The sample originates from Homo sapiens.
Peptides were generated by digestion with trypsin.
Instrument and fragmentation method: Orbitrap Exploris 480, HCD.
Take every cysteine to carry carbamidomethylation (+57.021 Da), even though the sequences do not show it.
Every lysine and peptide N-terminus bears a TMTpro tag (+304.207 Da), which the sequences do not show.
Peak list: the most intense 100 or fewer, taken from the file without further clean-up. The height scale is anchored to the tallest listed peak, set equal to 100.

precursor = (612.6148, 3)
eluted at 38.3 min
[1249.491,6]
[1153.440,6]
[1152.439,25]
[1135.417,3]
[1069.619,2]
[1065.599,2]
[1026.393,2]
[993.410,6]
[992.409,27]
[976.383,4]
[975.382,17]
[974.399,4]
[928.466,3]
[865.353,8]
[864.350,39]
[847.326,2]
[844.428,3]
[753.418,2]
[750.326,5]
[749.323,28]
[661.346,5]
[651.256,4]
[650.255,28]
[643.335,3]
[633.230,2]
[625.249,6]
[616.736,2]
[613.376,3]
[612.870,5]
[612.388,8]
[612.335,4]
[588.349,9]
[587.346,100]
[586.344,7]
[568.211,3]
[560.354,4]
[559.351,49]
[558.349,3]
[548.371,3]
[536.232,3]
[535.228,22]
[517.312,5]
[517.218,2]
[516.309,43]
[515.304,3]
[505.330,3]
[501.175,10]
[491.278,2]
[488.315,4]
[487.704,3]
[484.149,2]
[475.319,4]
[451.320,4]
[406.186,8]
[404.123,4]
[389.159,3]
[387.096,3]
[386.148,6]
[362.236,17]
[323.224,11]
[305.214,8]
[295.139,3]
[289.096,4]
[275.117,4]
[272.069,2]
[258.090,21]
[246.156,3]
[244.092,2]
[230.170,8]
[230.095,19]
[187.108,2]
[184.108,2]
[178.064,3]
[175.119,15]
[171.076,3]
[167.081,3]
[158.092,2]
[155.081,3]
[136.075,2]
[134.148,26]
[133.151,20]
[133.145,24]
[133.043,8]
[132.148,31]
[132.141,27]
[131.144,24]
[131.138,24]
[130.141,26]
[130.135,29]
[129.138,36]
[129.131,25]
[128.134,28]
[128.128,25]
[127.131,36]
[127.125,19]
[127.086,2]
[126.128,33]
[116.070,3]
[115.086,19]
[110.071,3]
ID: GPGAPCQDVDECAR (99%)
Modified residues: only the fixed ones
Elemental formula: C67[13C]7H119N21[15N]2O27S2
Precursor error: -2.0 ppm
Bonds covered: 12 of 13
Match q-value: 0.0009
From protein: Latent-transforming growth factor beta-binding protein 4 (LTBP4, Q8N2S1)
Position in protein: 745-758
Organism: Homo sapiens
Observed mass: 1834.823 Da
Residues the ladder does not order: P2-G3
Ion assignments:
- 126.128: reporter
- 127.086: internal-PG-CO
- 127.125: reporter
- 127.131: reporter
- 128.128: reporter
- 128.134: reporter
- 129.131: reporter
- 129.138: reporter
- 130.135: reporter
- 130.141: reporter
- 131.138: reporter
- 131.144: reporter
- 132.141: reporter
- 132.148: reporter
- 133.043: immonium C(cam)
- 133.145: reporter
- 133.151: reporter
- 134.148: reporter
- 155.081: internal-PG
- 158.092: y1-NH3
- 175.119: y1
- 230.095: internal-PC-CO
- 244.092: internal-QD
- 246.156: y2
- 258.090: internal-PC
- 289.096: internal-CQ
- 305.214: whole tag
- 362.236: b1
- 386.148: internal-PCQ
- 389.159: y3-NH3
- 404.123: internal-CQD
- 406.186: y3
- 487.704: y8-H2O(2+)
- 488.315: a3
- 501.175: internal-PCQD
- 516.309: b3
- 517.218: y4-H2O
- 517.312: b3+i
- 535.228: y4
- 536.232: y4+i
- 559.351: a4
- 560.354: a4+i
- 568.211: y9-NH3(2+)
- 587.346: b4
- 588.349: b4+i
- 616.736: y10-NH3(2+)
- 625.249: y10(2+)
- 633.230: y5-NH3
- 650.255: y5
- 651.256: y5+i
- 749.323: y6
- 750.326: y6+i
- 844.428: b6
- 847.326: y7-NH3
- 864.350: y7
- 865.353: y7+i
- 974.399: y8-H2O
- 975.382: y8-NH3
- 976.383: y8-NH3+i
- 992.409: y8
- 993.410: y8+i
- 1135.417: y9-NH3
- 1152.439: y9
- 1153.440: y9+i
- 1249.491: y10